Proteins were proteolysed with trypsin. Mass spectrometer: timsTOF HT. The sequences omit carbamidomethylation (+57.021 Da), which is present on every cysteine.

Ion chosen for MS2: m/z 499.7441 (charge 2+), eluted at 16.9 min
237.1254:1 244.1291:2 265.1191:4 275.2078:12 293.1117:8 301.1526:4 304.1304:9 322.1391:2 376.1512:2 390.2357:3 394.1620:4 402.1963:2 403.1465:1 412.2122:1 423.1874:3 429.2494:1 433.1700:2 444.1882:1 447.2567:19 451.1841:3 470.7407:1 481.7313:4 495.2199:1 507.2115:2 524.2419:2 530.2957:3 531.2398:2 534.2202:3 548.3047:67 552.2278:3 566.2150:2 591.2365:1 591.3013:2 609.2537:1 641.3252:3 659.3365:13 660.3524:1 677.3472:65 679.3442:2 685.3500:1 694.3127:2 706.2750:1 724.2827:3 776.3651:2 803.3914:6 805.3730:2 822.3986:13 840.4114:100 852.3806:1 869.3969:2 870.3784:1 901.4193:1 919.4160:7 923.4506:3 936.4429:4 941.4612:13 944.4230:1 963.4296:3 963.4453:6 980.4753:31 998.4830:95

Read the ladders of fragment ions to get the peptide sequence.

The precursor appears at m/z 499.7441 with charge 2+; its neutral mass is 997.474 Da.

Start at 19.018 (water plus a proton) and follow the y series from the C-terminus:
y2 275.2078: +256.1900 = possibly K + K
y3 390.2357: +115.0279 = possibly D
y4 447.2567: +57.0210 = G
y5 548.3047: +101.0480 = T
y6 677.3472: +129.0425 = E
y7 840.4114: +163.0642 = Y
y8 941.4612: +101.0498 = T
Delta (MH+ - last y): 57.02 = G

b series, read from the N-terminus, starting from a proton (1.007):
b ion 322.1391: +321.1318 = a gap, not read here
b ion 451.1841: +129.0450 = E
b ion 552.2278: +101.0437 = T
b ion 609.2537: +57.0259 = G
b ion 724.2827: +115.0290 = possibly D
b ion 852.3806: +128.0979 = K
Remaining mass between the last b ion and MH+ - H2O: 128.09 = K

These steps get as far as GTYETG<115.0290>KK, leaving the gaps open.

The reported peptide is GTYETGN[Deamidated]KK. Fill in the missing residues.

115.0290: N[Deamidated], 115.027 by calculation
The whole peptide comes to 997.472 Da, against 997.474 measured.

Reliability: 99%
Annotation: y2 = 275.2078, y3 = 390.2357, y4 = 447.2567, y5 = 548.3047, y6 = 677.3472, y7 = 840.4114, y8 = 941.4612, b3 = 322.1391, b4 = 451.1841, b5 = 552.2278, b6 = 609.2537, b7 = 724.2827, b8 = 852.3806, y4-H2O = 429.2494, y5-H2O = 530.2957, y6-H2O = 659.3365, y7-H2O = 822.3986, y8-H2O = 923.4506, b3-H2O = 304.1304, b4-H2O = 433.1700, b5-H2O = 534.2202, b6-H2O = 591.2365, b7-H2O = 706.2750, a4 = 423.1874, p = 998.4830, TY-CO internal = 237.1254, N[Deamidated]K internal = 244.1291, TY internal = 265.1191, YE internal = 293.1117, GN[Deamidated]K internal = 301.1526, TYE-H2O internal = 376.1512, TYE internal = 394.1620, TGN[Deamidated]K internal = 402.1963, ETGN[Deamidated] internal = 403.1465